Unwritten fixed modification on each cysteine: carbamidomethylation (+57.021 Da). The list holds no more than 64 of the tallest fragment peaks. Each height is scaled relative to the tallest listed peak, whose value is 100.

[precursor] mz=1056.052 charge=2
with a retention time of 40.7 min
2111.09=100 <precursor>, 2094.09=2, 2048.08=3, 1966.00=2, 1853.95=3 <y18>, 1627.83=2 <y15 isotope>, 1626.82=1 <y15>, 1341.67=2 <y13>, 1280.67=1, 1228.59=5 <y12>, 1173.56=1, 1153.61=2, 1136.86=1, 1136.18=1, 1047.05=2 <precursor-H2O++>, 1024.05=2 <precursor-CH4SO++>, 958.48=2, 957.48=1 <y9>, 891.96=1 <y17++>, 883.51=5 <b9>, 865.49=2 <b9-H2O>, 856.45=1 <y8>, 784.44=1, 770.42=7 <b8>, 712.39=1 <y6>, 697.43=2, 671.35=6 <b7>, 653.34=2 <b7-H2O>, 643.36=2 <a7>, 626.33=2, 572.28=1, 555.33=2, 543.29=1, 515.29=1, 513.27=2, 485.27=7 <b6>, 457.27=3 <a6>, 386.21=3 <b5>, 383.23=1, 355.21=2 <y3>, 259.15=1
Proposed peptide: TGVAGVWVIGDVTSGPM[+15.9949]LAHK (firm)
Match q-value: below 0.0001 | Species: Caulobacter vibrioides | Order not fixed by the main ion series: T1-V3, G10-V12, S14-G15, P16-L18, A19-K21

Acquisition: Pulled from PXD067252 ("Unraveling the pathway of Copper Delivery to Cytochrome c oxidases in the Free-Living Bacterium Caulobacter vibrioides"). Biological source: Caulobacter vibrioides NA1000. Recorded for this sample: strain: NA1000; material: whole cells. Digestion of the proteins employed trypsin. Analysis was carried out on timsTOF Pro.